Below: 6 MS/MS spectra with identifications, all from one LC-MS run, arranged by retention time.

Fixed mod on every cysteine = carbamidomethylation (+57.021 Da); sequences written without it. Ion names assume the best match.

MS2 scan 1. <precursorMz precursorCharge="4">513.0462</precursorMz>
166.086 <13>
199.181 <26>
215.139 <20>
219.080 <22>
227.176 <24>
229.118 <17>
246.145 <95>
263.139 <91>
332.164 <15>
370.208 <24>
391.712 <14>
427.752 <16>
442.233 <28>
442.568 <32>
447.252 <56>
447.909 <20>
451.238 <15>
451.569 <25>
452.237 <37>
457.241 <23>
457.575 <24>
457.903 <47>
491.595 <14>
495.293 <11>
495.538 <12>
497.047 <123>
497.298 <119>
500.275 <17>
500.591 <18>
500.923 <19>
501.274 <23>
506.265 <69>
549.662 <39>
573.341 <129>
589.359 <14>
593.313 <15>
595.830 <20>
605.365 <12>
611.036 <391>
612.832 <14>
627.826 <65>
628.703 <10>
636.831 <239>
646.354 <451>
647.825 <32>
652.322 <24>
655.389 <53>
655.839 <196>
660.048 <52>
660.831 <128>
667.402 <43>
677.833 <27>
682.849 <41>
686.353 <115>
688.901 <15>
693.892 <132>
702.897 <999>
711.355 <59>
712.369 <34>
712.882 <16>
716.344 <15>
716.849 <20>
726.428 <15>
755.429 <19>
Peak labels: y(1) = 166.086; b(2) = 219.080; b(3) = 332.164; parent-CH4SO(4+) = 497.047; parent-CH4SO(4+) M+1 = 497.298; y(16)(3+) = 549.662; y(17)(3+) = 573.341; y(11)(2+) = 589.359; y(18)(3+) = 611.036; b(19)(3+) = 628.703; y(19)(3+) = 660.048; y(13)(2+) = 667.402
Best candidate: AM[Oxidation]IAGQKGVVTRSKKAIAGF, highly likely
Theoretical neutral mass: 2048.1565 Da | Backbone bonds with an ion: 7 of 19 | Neutral mass: 2048.156 Da

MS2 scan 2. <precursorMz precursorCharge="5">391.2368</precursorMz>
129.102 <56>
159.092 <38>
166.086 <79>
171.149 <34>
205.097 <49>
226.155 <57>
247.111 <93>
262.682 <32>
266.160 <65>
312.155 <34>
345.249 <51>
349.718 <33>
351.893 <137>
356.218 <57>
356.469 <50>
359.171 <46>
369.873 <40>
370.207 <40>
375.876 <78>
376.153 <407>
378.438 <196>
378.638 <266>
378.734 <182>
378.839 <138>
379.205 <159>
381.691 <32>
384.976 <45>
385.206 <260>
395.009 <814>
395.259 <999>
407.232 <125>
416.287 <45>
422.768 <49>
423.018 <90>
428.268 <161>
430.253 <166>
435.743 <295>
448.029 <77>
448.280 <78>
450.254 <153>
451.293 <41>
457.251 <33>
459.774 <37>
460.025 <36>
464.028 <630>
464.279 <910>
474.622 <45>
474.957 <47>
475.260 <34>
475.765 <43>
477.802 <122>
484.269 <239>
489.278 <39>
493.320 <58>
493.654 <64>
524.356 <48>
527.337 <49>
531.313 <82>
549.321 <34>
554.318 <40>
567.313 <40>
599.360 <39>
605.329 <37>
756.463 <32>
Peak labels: b(2) = 247.111; y(5)(2+) = 266.160; b(3)-CH4SO = 312.155; y(3) = 345.249; y(10)(3+) = 351.893; b(3) = 376.153; parent-CH4SO(5+) = 378.438; parent-CH4SO(5+) M+1 = 378.638; y(7)(2+) = 378.734; parent-CH4SO(5+) M+2 = 378.839; y(4) = 416.287; y(8)(2+) = 428.268; b(8)(2+) = 450.254; y(13)(3+) = 451.293; b(13)(3+) = 474.622; b(13)(3+) M+1 = 474.957; y(9)(2+) = 477.802; y(10)(2+) = 527.337; y(5) = 531.313; b(10)(2+) = 549.321; y(7) = 756.463
Best candidate: VM[Oxidation]EPKVAKVVVPKDAVKV, almost certain
Theoretical neutral mass: 1951.1540 Da | Backbone bonds with an ion: 10 of 17 | Neutral mass: 1951.148 Da

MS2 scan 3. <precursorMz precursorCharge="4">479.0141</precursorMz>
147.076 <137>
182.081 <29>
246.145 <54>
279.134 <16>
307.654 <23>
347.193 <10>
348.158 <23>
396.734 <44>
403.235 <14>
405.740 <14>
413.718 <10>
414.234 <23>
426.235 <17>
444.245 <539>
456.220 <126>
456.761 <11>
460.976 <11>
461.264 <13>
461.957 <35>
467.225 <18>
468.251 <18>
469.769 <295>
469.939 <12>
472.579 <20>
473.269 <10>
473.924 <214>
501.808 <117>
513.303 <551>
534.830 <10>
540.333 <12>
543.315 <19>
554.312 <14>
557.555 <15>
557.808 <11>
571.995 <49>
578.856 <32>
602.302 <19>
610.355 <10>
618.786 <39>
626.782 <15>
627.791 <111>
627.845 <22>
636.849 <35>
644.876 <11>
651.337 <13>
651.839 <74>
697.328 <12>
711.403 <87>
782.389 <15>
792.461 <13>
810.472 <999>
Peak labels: b(5)(2+) = 307.654; b(8)(2+) = 456.220; b(13)(3+) = 473.924; y(9)(2+) = 501.808; b(15)(3+) = 554.312; b(7) = 782.389
Best candidate: RRGEDAPEPRVVGKISF, highly likely
Theoretical neutral mass: 1912.0279 Da | Backbone bonds with an ion: 5 of 16 | Neutral mass: 1912.027 Da

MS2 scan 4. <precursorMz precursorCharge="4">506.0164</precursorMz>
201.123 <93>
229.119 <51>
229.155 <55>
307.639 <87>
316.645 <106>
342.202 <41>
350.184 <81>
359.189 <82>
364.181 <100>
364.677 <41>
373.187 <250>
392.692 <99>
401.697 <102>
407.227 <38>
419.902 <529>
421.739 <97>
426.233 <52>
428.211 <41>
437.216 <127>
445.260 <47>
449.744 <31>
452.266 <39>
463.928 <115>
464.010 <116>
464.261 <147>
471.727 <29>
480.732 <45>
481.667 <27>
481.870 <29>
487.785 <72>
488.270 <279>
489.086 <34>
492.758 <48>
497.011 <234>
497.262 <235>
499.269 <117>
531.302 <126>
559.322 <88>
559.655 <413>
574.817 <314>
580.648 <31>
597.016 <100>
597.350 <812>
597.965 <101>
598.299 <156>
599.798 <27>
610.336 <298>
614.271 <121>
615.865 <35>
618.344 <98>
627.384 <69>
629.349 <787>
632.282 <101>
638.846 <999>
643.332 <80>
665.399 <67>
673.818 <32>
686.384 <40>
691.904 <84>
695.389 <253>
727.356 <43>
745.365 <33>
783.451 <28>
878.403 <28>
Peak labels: b(5)-H2O(2+) = 307.639; b(5)(2+) = 316.645; b(6)-H2O(2+) = 364.181; b(6)-NH3(2+) = 364.677; b(6)(2+) = 373.187; b(7)-H2O(2+) = 392.692; b(7)(2+) = 401.697; y(12)(3+) = 407.227; y(13)(3+) = 426.233; b(8)-H2O(2+) = 428.211; b(8)(2+) = 437.216; y(8)(2+) = 452.266; y(14)(3+) = 463.928; y(14)(3+) M+1 = 464.261; b(9)-H2O(2+) = 471.727; b(9)(2+) = 480.732; y(9)(2+) = 487.785; y(10)(2+) = 531.302; y(11)(2+) = 574.817; y(12)(2+) = 610.336; b(5)-H2O = 614.271; b(5) = 632.282; y(13)(2+) = 638.846; y(14)-H2O(2+) = 686.384; y(14)(2+) = 695.389; b(6)-H2O = 727.356; b(6) = 745.365
Best candidate: ERM[Oxidation]AQIGASSAESRASKIL, highly likely
Theoretical neutral mass: 2020.0371 Da | Backbone bonds with an ion: 7 of 18 | Neutral mass: 2020.036 Da

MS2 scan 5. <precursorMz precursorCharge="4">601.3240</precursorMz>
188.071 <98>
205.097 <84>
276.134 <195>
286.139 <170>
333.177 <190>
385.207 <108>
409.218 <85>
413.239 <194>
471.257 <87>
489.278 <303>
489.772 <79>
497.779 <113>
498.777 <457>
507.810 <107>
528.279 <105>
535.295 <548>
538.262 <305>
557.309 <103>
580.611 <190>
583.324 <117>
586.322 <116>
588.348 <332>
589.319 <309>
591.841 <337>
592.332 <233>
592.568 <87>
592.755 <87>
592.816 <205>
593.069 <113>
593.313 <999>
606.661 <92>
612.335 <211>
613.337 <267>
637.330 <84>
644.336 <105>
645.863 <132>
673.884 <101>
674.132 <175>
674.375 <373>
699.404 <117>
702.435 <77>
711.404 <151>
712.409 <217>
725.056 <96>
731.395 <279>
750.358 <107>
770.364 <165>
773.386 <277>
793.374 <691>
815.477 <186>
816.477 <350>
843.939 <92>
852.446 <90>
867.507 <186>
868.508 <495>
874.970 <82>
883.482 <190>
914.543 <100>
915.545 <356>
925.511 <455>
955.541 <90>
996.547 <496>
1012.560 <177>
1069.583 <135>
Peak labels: y(3) = 409.218; b(9)(2+) = 471.257; b(10)(2+) = 528.279; y(4) = 538.262; b(5) = 586.322; y(10)(2+) = 589.319; b(12)(2+) = 613.337; y(5) = 637.330; y(11)(2+) = 645.863; y(12)(2+) = 674.375; b(6) = 699.404; y(20)(3+) = 725.056; y(13)(2+) = 731.395; y(16)-NH3(2+) = 843.939; y(16)(2+) = 852.446; b(17)-NH3(2+) = 874.970; b(17)(2+) = 883.482
Best candidate: TKLNELGGQNGIGRVDLVESRF, highly likely
Theoretical neutral mass: 2401.2714 Da | Backbone bonds with an ion: 10 of 21 | Neutral mass: 2401.267 Da

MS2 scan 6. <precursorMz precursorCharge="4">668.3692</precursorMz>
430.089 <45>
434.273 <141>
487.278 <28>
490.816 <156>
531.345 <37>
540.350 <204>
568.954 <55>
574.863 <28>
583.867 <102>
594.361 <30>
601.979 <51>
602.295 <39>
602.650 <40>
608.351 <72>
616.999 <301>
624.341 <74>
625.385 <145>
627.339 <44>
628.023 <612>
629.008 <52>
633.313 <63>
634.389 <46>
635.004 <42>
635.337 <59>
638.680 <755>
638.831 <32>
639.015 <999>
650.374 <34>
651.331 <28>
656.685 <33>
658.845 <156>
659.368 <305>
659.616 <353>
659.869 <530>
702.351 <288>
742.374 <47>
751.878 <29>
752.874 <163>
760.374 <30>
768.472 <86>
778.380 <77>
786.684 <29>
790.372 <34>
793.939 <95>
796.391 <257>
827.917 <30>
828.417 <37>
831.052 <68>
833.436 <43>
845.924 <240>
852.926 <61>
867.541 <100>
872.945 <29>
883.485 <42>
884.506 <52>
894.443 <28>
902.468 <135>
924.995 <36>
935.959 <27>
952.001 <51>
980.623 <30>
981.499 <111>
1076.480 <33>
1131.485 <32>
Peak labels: b(9)(2+) = 434.273; b(10)(2+) = 490.816; b(11)-H2O(2+) = 531.345; b(11)(2+) = 540.350; b(12)-H2O(2+) = 574.863; b(12)(2+) = 583.867; y(16)(3+) = 601.979; b(13)-H2O(2+) = 625.385; b(13)(2+) = 634.389; y(17)(3+) = 635.004; y(17)(3+) M+1 = 635.337; y(12)(2+) = 702.351; y(13)(2+) = 752.874; b(8) = 768.472; y(14)(2+) = 796.391; y(15)(2+) = 845.924; b(9) = 867.541; y(16)(2+) = 902.468; y(17)(2+) = 952.001; b(10) = 980.623
Best candidate: RILGGTGIVIVSTPEGLM[Oxidation]TDREARL, highly likely
Theoretical neutral mass: 2669.4534 Da | Backbone bonds with an ion: 6 of 24 | Neutral mass: 2669.448 Da

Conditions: Derived from Chlamydomonas reinhardtii. Native lysate fractionated on BioSep SEC-s-4000; fractions crosslinked with 0.5 mM DSSO for 1 h, ultrafiltered, reduced/alkylated, digested with trypsin or chymotrypsin, C18 desalted; Orbitrap Fusion Lumos, 135 min data-dependent MS2 (CID) and MS3 (HCD) crosslink method. Experimental condition: run type: fraction series; strain: UTEX 90; material: whole-cell native extract; treatment: DSSO crosslinking (0.5 mM, 1 hour); extract: size exclusion chromatography fraction of native extract; fraction: SEC fraction 14. Proteins were subjected to digestion with chymotrypsin. Spectra from Orbitrap Fusion Lumos, fragmentation method CID.